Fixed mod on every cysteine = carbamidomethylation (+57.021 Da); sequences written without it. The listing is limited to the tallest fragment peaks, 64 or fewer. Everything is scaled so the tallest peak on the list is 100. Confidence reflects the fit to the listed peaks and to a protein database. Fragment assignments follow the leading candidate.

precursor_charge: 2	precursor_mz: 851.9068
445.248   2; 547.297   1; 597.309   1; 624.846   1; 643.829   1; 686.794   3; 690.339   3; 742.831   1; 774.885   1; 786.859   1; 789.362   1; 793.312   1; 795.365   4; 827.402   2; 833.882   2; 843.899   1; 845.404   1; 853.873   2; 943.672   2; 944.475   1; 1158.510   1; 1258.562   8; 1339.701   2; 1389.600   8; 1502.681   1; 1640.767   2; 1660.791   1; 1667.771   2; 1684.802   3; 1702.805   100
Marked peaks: b4+ 445.248; y12-NH3++ 686.794; y6+ 690.339; y13-H2O++ 742.831; y14-NH3++ 786.859; y14++ 795.365; y7+ 827.402; y11+ 1258.562; y12+ 1389.600; y13+ 1502.681; precursor+ 1702.805
Call: LSIMTSENHLNNSDK - probable
Modifications: none; Formula: C69H115N21O27S; Share of listed intensity explained: 83%; Bonds covered: 6 of 14; Protein: Fermitin family homolog 2 (Fermt2, Q8CIB5); Position in protein: 327-341; Protein's organism: Mus musculus; Residues the ladder does not order: T5-N8, L10-K15

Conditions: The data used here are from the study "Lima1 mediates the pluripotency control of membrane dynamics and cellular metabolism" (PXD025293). Organism of origin: Mus musculus. Sample conditions: treatment: proximity-dependent biotinylation of Lima1 interactors; extract: anti-biotin antibody enrichment of biotinylated peptides. The proteins were cleaved with trypsin. Instrument = timsTOF Pro. Where isotope peaks gave a fragment's charge, it was converted to its singly charged m/z.